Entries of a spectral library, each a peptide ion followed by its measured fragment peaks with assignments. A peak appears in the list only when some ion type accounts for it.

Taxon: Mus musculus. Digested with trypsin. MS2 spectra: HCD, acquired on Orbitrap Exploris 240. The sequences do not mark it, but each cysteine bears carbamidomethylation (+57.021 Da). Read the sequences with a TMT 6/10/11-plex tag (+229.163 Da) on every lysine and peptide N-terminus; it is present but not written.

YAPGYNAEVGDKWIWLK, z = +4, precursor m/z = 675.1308
136.076 100 imm Y
159.091 43 imm W
230.170 83 intact tag
376.275 93 y1+
393.232 14 b1+
464.270 47 b2+
489.359 45 y2+
530.316 12 int GDK
618.344 59 b4+
666.431 19 y6++
752.457 28 y8++
753.415 12 a5+
781.408 39 b5+
788.526 10 y4+
801.993 25 y9++
862.456 16 b12++
866.514 13 y10++
895.449 17 b6+
Match probability: 0.99

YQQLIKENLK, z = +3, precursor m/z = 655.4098
230.170 100 intact tag
365.238 8 a1+
376.275 39 y1+
393.233 19 b1+
489.359 14 y2+
521.291 17 b2+
545.355 11 y5++
601.896 10 y6++
603.403 30 y3+
616.891 12 b6++
621.356 7 a3+
649.351 21 b3+
649.735 15 prec-NH3+++
658.438 5 y7++
681.412 14 b7++
713.953 6 y8-NH3++
722.468 13 y8++
732.444 18 y4+
738.434 17 b8++
762.434 23 b4+
786.497 15 y9++
794.974 6 b9++
875.519 11 b5+
1089.702 8 y5+
1202.790 6 y6+
Match probability: 0.99

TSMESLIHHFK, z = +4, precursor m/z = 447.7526
110.071 80 imm H
120.081 9 imm F
173.128 11 int SL-CO
201.123 7 int SL
223.155 4 int IH-CO
230.170 24 intact tag
247.130 4 int HH-CO
251.150 14 int IH
275.125 13 int HH
285.135 3 int HF
303.223 5 a1+
312.154 6 int ESL-H2O
330.166 3 int ESL
330.705 41 y3++
331.220 15 b1+
364.234 4 int LIH
376.275 45 y1+
388.209 3 int IHH
390.254 19 a2+
399.234 37 y4++
418.249 100 b2+
451.265 7 int SLIH
455.776 7 y5++
512.318 8 y6++
521.295 17 a3+
523.344 89 y2+
531.280 5 b3-H2O+
549.290 42 b3+
555.833 24 y7++
611.349 9 y8-H2O++
620.356 5 y8++
650.340 7 a4+
660.402 72 y3+
678.332 17 b4+
747.355 5 b5-H2O+
765.364 7 b5+
797.461 10 y4+
Match probability: 0.99

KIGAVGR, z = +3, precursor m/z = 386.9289
112.087 11 imm R-NH3
158.092 19 y1-NH3+
175.119 54 y1+
215.114 4 y2-NH3+
230.170 31 intact tag
294.217 4 b1++
314.182 9 y3-NH3+
331.209 100 y3+
379.270 7 b3++
414.789 16 b4++
459.267 8 y5+
464.322 4 b5++
572.352 7 y6+
Match probability: 0.99

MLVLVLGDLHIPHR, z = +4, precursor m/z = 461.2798
110.071 28 imm H
175.119 35 y1+
185.165 26 int LV-CO
213.160 9 int LV
223.155 11 int LH-CO
230.170 6 intact tag
235.119 7 int PH
251.150 17 int LH
286.139 15 int LGD
295.151 4 y2-NH3+
312.178 6 y2+
330.190 11 y5++
333.216 7 a1+
361.210 35 b1+
364.234 4 int LHI
366.177 3 int DLH
371.229 3 y13++++
386.732 8 y6++
391.221 3 y3-H2O+
392.203 10 y3-NH3+
409.230 100 y3+
423.198 18 int GDLH
446.299 8 a2+
472.756 18 y8++
474.294 83 b2+
505.287 3 y4-NH3+
522.314 39 y4+
529.298 17 y9++
545.368 10 a3+
573.362 97 b3+
578.832 4 y10++
658.452 3 a4+
659.373 25 y5+
686.447 54 b4+
772.457 11 y6+
785.515 8 b5+
887.485 3 y7+
944.505 16 y8+
1057.591 6 y9+
Match probability: 0.99